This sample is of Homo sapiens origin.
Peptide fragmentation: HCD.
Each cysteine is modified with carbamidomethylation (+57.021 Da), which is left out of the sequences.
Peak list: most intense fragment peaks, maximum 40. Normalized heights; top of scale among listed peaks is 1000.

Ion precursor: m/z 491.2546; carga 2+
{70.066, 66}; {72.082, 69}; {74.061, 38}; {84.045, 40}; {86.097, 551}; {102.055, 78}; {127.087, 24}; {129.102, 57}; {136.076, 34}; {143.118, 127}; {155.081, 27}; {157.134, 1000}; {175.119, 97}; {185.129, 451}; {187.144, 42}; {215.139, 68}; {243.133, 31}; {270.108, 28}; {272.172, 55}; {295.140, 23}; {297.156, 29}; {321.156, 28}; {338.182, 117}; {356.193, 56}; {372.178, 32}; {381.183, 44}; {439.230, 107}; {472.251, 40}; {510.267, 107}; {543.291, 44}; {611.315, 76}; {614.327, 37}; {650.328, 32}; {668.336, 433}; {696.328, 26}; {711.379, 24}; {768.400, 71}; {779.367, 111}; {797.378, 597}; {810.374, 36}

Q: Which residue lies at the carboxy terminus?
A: R, arginine.

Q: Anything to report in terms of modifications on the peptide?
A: Negative.

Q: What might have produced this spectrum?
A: ALEGTATYR
Match confidence: 99%

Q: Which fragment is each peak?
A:
ion	m/z
a_2	157.13
y_7	797.38
Imm-L/I	86.10
b_2	185.13
y_6	668.34
y_2	338.18
y_7-18	779.37
y_4	510.27
y_3	439.23
y_1	175.12
Imm-E	102.06
y_5	611.32
Imm-E-18	84.05
Imm-T	74.06
Imm-Y	136.08
y_6-18	650.33
int(LE)	243.13
y_5-18^2	297.16
y_2-17	321.16
Another precursor seems to contribute: LTGPAAAEPR/2 at m/z 491.77, with b_2 215.14, y_2 272.17, y_4 472.25, y_5 543.29, y_6 614.33, y_7 711.38, y_8 768.40